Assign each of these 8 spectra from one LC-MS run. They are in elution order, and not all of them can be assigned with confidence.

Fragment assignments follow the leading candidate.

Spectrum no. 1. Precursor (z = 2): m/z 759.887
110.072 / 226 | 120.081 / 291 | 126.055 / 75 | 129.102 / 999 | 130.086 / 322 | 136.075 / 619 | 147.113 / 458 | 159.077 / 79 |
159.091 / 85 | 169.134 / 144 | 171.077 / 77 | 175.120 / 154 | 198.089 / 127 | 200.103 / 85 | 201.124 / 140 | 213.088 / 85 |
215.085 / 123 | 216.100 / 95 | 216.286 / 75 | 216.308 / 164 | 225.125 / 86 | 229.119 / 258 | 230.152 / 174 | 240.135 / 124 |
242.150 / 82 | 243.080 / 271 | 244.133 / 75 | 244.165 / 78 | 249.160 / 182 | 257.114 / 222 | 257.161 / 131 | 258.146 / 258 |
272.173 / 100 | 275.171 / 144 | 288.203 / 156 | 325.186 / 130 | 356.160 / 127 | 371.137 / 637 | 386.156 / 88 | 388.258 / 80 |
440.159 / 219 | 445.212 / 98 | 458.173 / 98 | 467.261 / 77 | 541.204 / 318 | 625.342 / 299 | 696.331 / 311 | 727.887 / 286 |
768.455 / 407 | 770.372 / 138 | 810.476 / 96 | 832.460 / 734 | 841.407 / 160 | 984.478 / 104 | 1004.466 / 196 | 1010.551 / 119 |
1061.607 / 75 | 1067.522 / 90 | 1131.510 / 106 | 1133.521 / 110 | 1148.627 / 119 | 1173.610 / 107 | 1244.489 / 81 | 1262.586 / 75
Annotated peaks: 147.113: y1 +K | 275.171: y2 +Q | 388.258: y3 +I | 832.460: y7 | 1061.607: y9 +TK | 1148.627: y10 +S | 243.080: b2 +C[Pyro-carbamidomethyl]V | 371.137: b3 +Q | 458.173: b4 +S | 984.478: b9 | 1131.510: b10 +M[Oxidation] | 129.102: y1-H2O | 130.086: y1-NH3 | 257.161: y2-H2O | 258.146: y2-NH3 | 440.159: b4-H2O | 541.204: b5-H2O | 1067.522: b10-CH4SO | 215.085: a2 | 727.887: parent-CH4SO^2 | 445.212: PSLM[Oxidation] internal
Best match: C[Pyro-carbamidomethyl]VQSTKPSLM[Oxidation]IQK, 75% or something unlisted, 25%

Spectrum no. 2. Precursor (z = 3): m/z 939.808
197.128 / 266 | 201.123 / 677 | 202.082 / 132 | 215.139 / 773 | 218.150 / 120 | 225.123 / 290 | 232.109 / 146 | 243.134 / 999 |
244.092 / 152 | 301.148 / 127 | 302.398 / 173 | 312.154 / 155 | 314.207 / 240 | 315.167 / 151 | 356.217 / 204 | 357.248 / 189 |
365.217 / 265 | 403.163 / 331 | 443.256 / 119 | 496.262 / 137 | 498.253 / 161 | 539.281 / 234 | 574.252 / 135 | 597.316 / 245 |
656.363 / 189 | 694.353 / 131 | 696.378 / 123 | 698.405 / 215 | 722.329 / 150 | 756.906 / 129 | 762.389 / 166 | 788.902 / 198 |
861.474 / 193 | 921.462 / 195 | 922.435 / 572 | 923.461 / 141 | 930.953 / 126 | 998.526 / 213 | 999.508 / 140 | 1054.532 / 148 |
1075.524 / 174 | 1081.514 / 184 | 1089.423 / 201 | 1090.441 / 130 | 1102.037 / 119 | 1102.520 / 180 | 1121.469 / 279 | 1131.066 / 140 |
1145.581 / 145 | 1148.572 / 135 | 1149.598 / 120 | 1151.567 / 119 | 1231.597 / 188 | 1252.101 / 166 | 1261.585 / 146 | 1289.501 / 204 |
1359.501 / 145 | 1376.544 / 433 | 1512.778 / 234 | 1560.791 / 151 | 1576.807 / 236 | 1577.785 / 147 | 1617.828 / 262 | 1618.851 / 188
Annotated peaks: 357.248: y3 +PLK | 1576.807: y13 | 788.902: y13^2 | 1081.514: y19^2 | 1131.066: y20^2 +V | 1231.597: y22^2 +SN | 243.134: b2 +[Acetyl]-SL | 356.217: b3 +L | 443.256: b4 +S | 656.363: b6 +NV | 756.906: y13-CH4SO^2 | 225.123: b2-H2O | 539.281: b5-H2O | 215.139: a2 | 314.207: LLS internal | 315.167: LSN internal
Best match: [Acetyl]-SLLSNVEGDNAVPM[Oxidation]QHNNRPTQPLK, 35% or something unlisted, 65%

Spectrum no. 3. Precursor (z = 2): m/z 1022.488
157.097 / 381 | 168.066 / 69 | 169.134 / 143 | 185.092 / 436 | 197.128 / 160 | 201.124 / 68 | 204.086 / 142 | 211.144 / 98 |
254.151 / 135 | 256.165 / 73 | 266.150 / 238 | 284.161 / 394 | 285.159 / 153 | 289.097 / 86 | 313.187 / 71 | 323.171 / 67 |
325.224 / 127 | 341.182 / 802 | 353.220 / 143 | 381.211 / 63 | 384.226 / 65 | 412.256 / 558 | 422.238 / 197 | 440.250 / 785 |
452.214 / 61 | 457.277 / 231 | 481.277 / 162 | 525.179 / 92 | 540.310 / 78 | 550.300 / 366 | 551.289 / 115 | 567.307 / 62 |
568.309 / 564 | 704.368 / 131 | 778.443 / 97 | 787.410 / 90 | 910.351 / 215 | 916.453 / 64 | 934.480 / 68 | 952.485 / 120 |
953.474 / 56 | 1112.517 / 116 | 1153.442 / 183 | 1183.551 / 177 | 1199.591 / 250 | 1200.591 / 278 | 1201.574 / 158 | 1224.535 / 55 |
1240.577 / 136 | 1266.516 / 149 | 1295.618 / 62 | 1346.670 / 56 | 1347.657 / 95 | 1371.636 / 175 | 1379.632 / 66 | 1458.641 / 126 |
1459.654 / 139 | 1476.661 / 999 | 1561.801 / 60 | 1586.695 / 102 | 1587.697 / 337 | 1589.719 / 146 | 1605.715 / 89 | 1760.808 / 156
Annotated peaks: 525.179: y5 | 910.351: y8 +HTF | 1153.442: y10 +NE | 1266.516: y11 +L | 1476.661: y13 +PI | 1760.808: y16 +GVQ | 185.092: b2 +SP | 284.161: b3 +V | 341.182: b4 +G | 440.250: b5 +V | 568.309: b6 +Q | 778.443: b8 +PI | 1458.641: y13-H2O | 1586.695: y14-H2O | 1587.697: y14-NH3 | 266.150: b3-H2O | 323.171: b4-H2O | 422.238: b5-H2O | 550.300: b6-H2O | 157.097: a2 | 256.165: a3 | 313.187: a4 | 412.256: a5 | 540.310: a6 | 169.134: PV-CO internal | 197.128: PV internal | 211.144: PI internal | 254.151: PVG internal | 289.097: C[Carbamidomethyl]AG internal | 353.220: PVGV internal | 384.226: VGVQ internal | 481.277: PVGVQ internal | 704.368: PILNEH internal | 1459.654: y13-H2O+i
Best match: SPVGVQPILNEHTFC[Carbamidomethyl]AGMS, 99%
Modified residues: carbamidomethylation on C15
Theoretical neutral mass: 2042.9554 Da
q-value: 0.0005
Species: Homo sapiens

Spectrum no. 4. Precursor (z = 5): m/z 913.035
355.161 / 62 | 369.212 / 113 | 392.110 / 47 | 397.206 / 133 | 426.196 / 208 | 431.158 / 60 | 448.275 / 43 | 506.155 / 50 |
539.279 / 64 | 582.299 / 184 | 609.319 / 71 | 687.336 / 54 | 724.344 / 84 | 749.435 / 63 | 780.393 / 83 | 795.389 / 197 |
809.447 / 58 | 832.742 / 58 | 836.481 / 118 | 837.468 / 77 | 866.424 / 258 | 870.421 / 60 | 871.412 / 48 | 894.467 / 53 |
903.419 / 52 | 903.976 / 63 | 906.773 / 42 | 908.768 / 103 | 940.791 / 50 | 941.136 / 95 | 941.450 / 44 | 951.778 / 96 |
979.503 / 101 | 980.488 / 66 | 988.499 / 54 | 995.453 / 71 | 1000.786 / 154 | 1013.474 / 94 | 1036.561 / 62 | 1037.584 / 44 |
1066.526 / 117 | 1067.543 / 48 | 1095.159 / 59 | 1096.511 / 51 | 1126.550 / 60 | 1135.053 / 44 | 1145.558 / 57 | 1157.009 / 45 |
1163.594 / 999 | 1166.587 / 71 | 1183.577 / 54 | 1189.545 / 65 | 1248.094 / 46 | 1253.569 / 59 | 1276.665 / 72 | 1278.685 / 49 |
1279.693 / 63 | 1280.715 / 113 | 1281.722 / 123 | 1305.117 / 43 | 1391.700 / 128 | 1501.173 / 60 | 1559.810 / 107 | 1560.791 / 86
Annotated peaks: 609.319: y5 | 724.344: y6 +D | 795.389: y7 +A | 866.424: y8 +A | 979.503: y9 +L | 1066.526: y10 +S | 1163.594: y11 +P | 582.299: y11^2 | 1276.665: y12 +L | 1391.700: y13 +D | 1559.810: y15 +PA | 780.393: y15^2 | 1135.053: b18^2 | 397.206: b3-NH3 | 1183.577: b9-H2O | 1126.550: b18-NH3^2 | 369.212: PSLA internal | 392.110: DEM[Oxidation] internal | 431.158: M[Oxidation]PAD internal | 506.155: NDEM[Oxidation] internal
Best match: [Carbamyl]-LKEC[Carbamidomethyl]C[Carbamidomethyl]EKPLLEKSHC[Carbamidomethyl]IAEVENDEM[Oxidation]PADLPSLAADFVESK, 25% or LK[Carbamyl]EC[Carbamidomethyl]C[Carbamidomethyl]EKPLLEKSHC[Carbamidomethyl]IAEVENDEM[Oxidation]PADLPSLAADFVESK, 5% or something unlisted, 70%

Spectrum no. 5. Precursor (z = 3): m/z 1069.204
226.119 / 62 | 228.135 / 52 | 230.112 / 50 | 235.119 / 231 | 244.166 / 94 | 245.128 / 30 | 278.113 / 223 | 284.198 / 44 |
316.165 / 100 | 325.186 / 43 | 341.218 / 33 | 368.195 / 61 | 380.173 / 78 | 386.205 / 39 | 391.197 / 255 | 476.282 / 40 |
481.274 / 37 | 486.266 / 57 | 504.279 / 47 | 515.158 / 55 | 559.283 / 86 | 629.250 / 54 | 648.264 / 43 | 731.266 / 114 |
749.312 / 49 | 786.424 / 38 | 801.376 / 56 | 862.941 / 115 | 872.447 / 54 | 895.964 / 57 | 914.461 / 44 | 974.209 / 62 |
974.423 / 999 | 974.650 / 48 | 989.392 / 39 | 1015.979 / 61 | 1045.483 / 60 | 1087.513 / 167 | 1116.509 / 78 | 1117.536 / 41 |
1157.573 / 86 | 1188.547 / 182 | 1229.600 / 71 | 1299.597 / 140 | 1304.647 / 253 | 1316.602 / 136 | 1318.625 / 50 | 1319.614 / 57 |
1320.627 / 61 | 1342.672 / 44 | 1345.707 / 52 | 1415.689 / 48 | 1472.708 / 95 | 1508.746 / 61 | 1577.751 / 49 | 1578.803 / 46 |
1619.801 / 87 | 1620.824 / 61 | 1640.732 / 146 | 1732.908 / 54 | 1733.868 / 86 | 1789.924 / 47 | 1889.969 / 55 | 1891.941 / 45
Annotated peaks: 244.166: y2 +PK | 648.264: y5 +C[Carbamidomethyl]DE | 749.312: y6 +T | 974.423: y8 +PQ | 1087.513: y9 +L | 1188.547: y10 +T | 1316.602: y11 +Q | 1415.689: y12 +V | 1472.708: y13 +G | 278.113: b2 +YN | 391.197: b3 +I | 504.279: b4 +L | 1620.824: b13 | 1733.868: b14 +L | 895.964: b15^2 +G | 1889.969: b16 +V | 1299.597: y11-NH3 | 1015.979: y18-NH3^2 | 1229.600: y21-H2O^2 | 1342.672: y23-H2O^2 | 486.266: b4-H2O | 476.282: a4 | 226.119: PQ internal | 228.135: NI internal | 230.112: QT internal | 245.128: FP internal | 316.165: PFA internal | 341.218: NIL internal | 386.205: GVQT internal | 731.266: PQTC[Carbamidomethyl]DE internal
Best match: YNILPEK[Acetyl]EEFPFALGVQTLPQTC[Carbamidomethyl]DEPK, 85% or something unlisted, 15%
Modified residues: acetylation on K7 and carbamidomethylation on C23
Theoretical neutral mass: 3204.5689 Da
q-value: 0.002
Species: Homo sapiens

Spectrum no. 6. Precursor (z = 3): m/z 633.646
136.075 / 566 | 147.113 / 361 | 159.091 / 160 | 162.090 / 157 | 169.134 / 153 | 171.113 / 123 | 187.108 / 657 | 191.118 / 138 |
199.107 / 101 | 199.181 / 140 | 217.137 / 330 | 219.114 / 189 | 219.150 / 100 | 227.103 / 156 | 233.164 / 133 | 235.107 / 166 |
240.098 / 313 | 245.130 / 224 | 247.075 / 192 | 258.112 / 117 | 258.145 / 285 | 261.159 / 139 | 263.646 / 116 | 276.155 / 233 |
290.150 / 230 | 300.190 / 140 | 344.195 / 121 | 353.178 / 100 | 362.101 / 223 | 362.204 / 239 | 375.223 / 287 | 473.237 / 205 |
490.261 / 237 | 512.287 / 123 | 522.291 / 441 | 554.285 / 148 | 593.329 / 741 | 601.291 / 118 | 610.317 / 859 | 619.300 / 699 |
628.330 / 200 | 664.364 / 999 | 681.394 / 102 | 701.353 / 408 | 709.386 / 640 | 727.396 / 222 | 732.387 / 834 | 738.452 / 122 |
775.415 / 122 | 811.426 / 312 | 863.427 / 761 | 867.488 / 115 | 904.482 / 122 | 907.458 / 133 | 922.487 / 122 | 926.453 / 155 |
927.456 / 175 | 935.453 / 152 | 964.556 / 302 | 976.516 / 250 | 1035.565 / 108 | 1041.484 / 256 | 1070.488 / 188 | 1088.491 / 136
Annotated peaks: 147.113: y1 +K | 276.155: y2 +E | 375.223: y3 +V | 522.291: y4 +F | 593.329: y5 +A | 664.364: y6 +A | 811.426: y7 +F | 926.453: y8 +D | 1041.484: y9 +D | 258.112: b2 +EQ | 628.330: b5 +LK[Carboxymethyl]A | 727.396: b6 +V | 1088.491: b9 +MDD | 258.145: y2-H2O | 240.098: b2-H2O | 353.178: b3-H2O | 610.317: b5-H2O | 709.386: b6-H2O | 1070.488: b9-H2O | 171.113: AV internal | 191.118: FA-CO internal | 219.114: FA internal | 247.075: MD internal | 290.150: FAA internal | 300.190: LK[Carboxymethyl] internal | 362.101: MDD internal | 927.456: y8+i
Best match: EQLK[Carboxymethyl]AVMDDFAAFVEK, 75% or something unlisted, 25%

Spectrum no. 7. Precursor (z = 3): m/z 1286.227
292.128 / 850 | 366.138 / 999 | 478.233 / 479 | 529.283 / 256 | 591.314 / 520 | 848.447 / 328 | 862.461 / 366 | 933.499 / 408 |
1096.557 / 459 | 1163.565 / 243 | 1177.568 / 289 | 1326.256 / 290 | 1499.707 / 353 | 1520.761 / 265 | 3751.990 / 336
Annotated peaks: 478.233: y4 | 591.314: y5 +L | 862.461: y8 +TGI | 933.499: y9 +A | 1096.557: y10 +Y | 292.128: b2 +YQ
Best match: YQEDTC[Carbamidomethyl]YGDAGSAFAVHDLEEDTWYATGILSFD[Dehydrated]K, 25% or YQEDTC[Carbamidomethyl]YGDAGSAFAVHDLEEDTWYATGILS[Dehydrated]FDK, 15% or something unlisted, 60%

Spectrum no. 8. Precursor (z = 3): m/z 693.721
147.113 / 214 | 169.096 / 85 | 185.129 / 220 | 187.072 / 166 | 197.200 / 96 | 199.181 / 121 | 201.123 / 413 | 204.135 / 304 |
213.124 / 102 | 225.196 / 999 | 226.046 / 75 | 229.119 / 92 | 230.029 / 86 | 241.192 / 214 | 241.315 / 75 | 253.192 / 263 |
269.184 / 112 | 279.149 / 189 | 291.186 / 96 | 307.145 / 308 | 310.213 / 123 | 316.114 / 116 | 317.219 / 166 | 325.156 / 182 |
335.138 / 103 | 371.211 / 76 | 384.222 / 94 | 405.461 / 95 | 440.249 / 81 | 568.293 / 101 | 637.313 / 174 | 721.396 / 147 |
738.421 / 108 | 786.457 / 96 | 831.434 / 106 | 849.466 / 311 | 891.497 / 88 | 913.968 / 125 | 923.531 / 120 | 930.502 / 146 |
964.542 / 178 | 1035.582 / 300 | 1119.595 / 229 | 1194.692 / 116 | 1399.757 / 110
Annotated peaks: 147.113: y1 +K | 204.135: y2 +G | 317.219: y3 +L | 923.531: y8 | 1194.692: y11 +ASL | 253.192: b2 +[Delta:H(2)C(2)]-IL | 310.213: b3 +G | 568.293: b5 +EE | 225.196: a2 | 316.114: GEE internal
Best match: [Delta:H(2)C(2)]-ILGEELGFASLHDLQLLGK, 85% or something unlisted, 15%
Modified residues: an acetaldehyde adduct on the N-terminus
Theoretical neutral mass: 2078.1412 Da
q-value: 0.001
Species: Homo sapiens

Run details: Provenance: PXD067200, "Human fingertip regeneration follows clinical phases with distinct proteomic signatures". The biological source of the sample is Homo sapiens. The sample: material: wound fluid; clinical group: fingertip amputation wound; treatment: silicone finger cap. Cleavage enzyme: trypsin. Instrument of acquisition: Q Exactive HF.